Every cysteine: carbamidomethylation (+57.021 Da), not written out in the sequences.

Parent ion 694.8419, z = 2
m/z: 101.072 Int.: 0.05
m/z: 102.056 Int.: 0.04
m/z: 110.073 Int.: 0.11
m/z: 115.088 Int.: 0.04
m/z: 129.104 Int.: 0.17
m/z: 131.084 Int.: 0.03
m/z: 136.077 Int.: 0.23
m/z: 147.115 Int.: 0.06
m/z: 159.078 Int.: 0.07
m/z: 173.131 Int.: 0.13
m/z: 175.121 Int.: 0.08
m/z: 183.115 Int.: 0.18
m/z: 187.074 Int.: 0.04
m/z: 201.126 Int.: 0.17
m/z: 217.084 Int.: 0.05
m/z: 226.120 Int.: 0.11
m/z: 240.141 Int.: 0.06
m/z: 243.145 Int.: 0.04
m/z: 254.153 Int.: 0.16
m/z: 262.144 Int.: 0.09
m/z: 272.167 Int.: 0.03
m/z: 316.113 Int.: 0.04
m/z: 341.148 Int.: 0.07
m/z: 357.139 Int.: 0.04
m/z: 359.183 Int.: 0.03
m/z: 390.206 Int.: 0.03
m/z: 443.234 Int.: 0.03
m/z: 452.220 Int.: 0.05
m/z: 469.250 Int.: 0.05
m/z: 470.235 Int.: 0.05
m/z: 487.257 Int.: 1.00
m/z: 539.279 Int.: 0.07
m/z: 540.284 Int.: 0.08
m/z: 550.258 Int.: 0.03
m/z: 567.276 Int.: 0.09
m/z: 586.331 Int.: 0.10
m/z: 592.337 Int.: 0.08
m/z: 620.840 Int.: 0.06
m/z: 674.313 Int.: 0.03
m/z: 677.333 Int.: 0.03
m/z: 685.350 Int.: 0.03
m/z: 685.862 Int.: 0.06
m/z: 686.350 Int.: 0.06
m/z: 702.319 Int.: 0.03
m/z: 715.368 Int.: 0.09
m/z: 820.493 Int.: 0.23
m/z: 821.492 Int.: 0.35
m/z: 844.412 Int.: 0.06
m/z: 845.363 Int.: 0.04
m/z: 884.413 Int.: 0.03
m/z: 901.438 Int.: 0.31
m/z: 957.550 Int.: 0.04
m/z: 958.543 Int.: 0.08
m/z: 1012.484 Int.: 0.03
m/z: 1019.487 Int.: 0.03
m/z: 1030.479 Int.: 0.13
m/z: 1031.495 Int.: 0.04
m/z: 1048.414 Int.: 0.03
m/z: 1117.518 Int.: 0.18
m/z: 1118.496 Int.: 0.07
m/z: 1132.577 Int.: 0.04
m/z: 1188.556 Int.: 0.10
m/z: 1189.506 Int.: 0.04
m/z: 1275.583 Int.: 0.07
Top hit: LSASEGEEVPQDK - very strong, 99%
Modified residues: none | Chemical formula: C57H93N15O25 | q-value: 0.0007 | Protein match: Apoptosis-inducing factor 1, mitochondrial (AIFM1, O95831) | Residues: 115-127 | Protein's organism: Homo sapiens | Precursor neutral mass: 1387.669 Da | Peptide ends: one end was not made by the enzyme | Residues the ladder does not order: none
Labelled peaks:
101.072: imm(Q)
102.056: imm(E)
129.104: y1-H2O
131.084: SA-CO internal
147.115: y1
159.078: SA internal
173.131: a2
183.115: b2-H2O
187.074: EG internal
201.126: b2
217.084: SE internal
226.120: PQ internal
254.153: b3-H2O
262.144: y2
272.167: b3
341.148: PQD internal
390.206: y3
469.250: y4-H2O
470.235: b5-H2O
487.257: y4
550.258: y10-H2O^2
586.331: y5
674.313: b7
715.368: y6
844.412: y7
884.413: b9-H2O
901.438: y8
1012.484: y9-H2O
1030.479: y9
1117.518: y10
1188.556: y11
1275.583: y12

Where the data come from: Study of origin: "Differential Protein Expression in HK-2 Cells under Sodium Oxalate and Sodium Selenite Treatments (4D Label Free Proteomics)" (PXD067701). Material from Homo sapiens was analysed. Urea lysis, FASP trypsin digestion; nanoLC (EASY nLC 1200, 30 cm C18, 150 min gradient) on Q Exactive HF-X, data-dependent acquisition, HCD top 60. Recorded for this sample: strain: HK-2; material: cells; treatment: sodium oxalate. The enzyme used for digestion was trypsin. Fragmentation type: HCD.